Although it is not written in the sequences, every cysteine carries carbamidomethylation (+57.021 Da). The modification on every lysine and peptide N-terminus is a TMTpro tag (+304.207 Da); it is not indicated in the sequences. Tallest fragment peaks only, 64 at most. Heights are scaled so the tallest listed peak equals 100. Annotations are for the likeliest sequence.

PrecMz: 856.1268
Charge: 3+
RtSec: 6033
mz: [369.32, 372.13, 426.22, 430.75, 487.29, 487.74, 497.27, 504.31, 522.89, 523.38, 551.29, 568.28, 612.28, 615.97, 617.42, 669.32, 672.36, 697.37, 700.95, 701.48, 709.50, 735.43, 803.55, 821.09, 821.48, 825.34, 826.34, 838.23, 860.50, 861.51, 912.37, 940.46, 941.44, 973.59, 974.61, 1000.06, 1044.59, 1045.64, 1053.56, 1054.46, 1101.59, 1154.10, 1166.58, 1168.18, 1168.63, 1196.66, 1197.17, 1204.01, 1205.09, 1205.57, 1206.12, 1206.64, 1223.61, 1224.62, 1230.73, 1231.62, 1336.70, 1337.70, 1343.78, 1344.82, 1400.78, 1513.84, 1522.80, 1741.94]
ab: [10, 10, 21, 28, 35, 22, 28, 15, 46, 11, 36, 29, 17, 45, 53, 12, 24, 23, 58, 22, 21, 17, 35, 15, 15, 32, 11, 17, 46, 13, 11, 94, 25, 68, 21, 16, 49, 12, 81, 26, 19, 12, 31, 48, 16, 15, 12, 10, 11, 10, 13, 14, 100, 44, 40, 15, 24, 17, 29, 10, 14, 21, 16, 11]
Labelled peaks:
m/z 369.32: y3 +HGR
m/z 426.22: y4 +G
m/z 497.27: y5 +A
m/z 568.28: y6 +A
m/z 697.37: y7 +E
m/z 825.34: y8 +Q
m/z 940.46: y9 +D
m/z 1053.56: y10 +I
m/z 1166.58: y11 +L
m/z 1223.61: y12 +G
m/z 612.28: y12^2
m/z 1336.70: y13 +L
m/z 669.32: y13^2
m/z 1522.80: y15 +GE
m/z 504.31: b2 +QA
m/z 617.42: b3 +L
m/z 803.55: b4 +W
m/z 860.50: b5 +G
m/z 430.75: b5^2
m/z 973.59: b6 +L
m/z 1044.59: b7 +A
m/z 522.89: b7^2
m/z 1101.59: b8 +G
m/z 1230.73: b9 +E
m/z 615.97: b9^2
m/z 1343.78: b10 +L
m/z 672.36: b10^2
m/z 1400.78: b11 +G
m/z 700.95: b11^2
m/z 1513.84: b12 +L
m/z 1741.94: b14 +ID
m/z 1000.06: b16^2 +QE
m/z 1168.18: b20^2
m/z 1196.66: b21^2 +G
m/z 1205.57: y12-H2O
m/z 1206.64: y12-NH3
m/z 487.29: b2-NH3 or b6^2
m/z 551.29: y6-NH3 or b8^2
m/z 826.34: y8 iso1
m/z 861.51: b5 iso1
m/z 941.44: y9 iso1
m/z 974.61: b6 iso1
m/z 1045.64: b7 iso1
m/z 1054.46: y10 iso1
m/z 1224.62: y12 iso1
m/z 1231.62: b9 iso1
m/z 1337.70: y13 iso1
m/z 1344.82: b10 iso1
Rank 1: QALWGLAGELGLIDQEAAGHGR [99%]
Chemical formula: C107[13C]7H181N31[15N]2O34 | Calculated monoisotopic mass: 2565.3624 Da | Precursor mass error: -1.5 ppm | Matched intensity: 86% | Bond coverage: 20 of 21 | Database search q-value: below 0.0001 | Source protein: Putative septum site-determining protein (KY5_5138, A0A291QF65) | Protein's organism: Streptomyces formicae | Precursor neutral mass: 2565.359 Da

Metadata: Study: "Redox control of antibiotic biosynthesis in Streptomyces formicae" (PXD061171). organism=Streptomyces formicae. Enzyme used for proteolysis: trypsin. Acquisition: CID on Orbitrap Eclipse. Fragment masses are of low resolution, good to about 0.5 m/z.